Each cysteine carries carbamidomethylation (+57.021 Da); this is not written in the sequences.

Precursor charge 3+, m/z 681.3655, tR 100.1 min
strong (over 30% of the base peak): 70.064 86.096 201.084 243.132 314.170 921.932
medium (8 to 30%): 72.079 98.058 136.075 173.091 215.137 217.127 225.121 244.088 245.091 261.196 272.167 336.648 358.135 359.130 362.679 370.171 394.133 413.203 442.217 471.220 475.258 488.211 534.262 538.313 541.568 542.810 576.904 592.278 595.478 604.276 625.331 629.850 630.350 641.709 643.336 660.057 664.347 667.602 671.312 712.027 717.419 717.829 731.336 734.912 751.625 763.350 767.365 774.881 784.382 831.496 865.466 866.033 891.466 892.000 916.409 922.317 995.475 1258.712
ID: none found

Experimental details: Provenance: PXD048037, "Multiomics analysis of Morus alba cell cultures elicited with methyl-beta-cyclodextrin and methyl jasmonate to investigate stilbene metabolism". The sample was prepared from Morus alba. For digestion, trypsin was used. Instrument and fragmentation method: 6550 iFunnel Q-TOF LC/MS, CID.